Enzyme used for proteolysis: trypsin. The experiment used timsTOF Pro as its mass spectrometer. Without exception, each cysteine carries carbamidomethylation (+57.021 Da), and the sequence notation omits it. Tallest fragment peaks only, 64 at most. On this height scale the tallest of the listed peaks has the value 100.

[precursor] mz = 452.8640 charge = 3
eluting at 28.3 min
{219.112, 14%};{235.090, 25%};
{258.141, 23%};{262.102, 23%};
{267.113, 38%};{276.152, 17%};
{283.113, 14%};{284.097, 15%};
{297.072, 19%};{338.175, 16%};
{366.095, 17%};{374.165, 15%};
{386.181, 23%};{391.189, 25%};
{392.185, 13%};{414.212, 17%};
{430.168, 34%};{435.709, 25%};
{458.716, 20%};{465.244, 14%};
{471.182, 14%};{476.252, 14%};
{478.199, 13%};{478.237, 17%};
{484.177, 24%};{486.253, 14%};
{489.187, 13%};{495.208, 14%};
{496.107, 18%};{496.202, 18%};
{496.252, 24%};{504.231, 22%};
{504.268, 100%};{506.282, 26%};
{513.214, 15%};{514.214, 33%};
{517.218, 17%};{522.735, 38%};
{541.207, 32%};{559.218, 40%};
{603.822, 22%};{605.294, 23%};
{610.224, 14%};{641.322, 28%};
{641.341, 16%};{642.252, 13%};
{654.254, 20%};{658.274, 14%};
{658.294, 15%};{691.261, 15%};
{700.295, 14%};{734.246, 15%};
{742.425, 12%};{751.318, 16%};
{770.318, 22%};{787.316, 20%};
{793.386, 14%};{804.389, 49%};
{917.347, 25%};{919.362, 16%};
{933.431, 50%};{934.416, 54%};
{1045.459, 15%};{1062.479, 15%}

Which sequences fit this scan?
* YMEEYHLDEK 99%

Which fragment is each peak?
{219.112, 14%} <none>;{235.090, 25%} <none>;
{258.141, 23%} <y2-H2O>;{262.102, 23%} <none>;
{267.113, 38%} <a2>;{276.152, 17%} <y2>;
{283.113, 14%} <none>;{284.097, 15%} <none>;
{297.072, 19%} <none>;{338.175, 16%} <none>;
{366.095, 17%} <none>;{374.165, 15%} <none>;
{386.181, 23%} <none>;{391.189, 25%} <y3>;
{392.185, 13%} <none>;{414.212, 17%} <internal-YHL>;
{430.168, 34%} <none>;{435.709, 25%} <none>;
{458.716, 20%} <none>;{465.244, 14%} <none>;
{471.182, 14%} <none>;{476.252, 14%} <none>;
{478.199, 13%} <none>;{478.237, 17%} <none>;
{484.177, 24%} <none>;{486.253, 14%} <y4-H2O>;
{489.187, 13%} <none>;{495.208, 14%} <none>;
{496.107, 18%} <none>;{496.202, 18%} <none>;
{496.252, 24%} <none>;{504.231, 22%} <none>;
{504.268, 100%} <y4>;{506.282, 26%} <none>;
{513.214, 15%} <none>;{514.214, 33%} <none>;
{517.218, 17%} <none>;{522.735, 38%} <y8-H2O(2+)>;
{541.207, 32%} <none>;{559.218, 40%} <internal-EEYH>;
{603.822, 22%} <none>;{605.294, 23%} <none>;
{610.224, 14%} <none>;{641.322, 28%} <y5>;
{641.341, 16%} <none>;{642.252, 13%} <none>;
{654.254, 20%} <none>;{658.274, 14%} <none>;
{658.294, 15%} <none>;{691.261, 15%} <none>;
{700.295, 14%} <none>;{734.246, 15%} <none>;
{742.425, 12%} <none>;{751.318, 16%} <none>;
{770.318, 22%} <none>;{787.316, 20%} <none>;
{793.386, 14%} <none>;{804.389, 49%} <y6>;
{917.347, 25%} <none>;{919.362, 16%} <none>;
{933.431, 50%} <y7>;{934.416, 54%} <none>;
{1045.459, 15%} <y8-NH3>;{1062.479, 15%} <y8>

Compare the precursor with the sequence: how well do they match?
We calculate m/z 452.8641, so the error is -0.1 ppm.

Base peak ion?
Identity of m/z 504.268: y4 - the last 4 residues (LDEK), charge 1+.

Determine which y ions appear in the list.
y2, y3, y4, y5, y6, y7 and y8.

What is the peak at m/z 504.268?
m/z 504.268 represents y4, namely the last 4 residues (LDEK), charge 1+.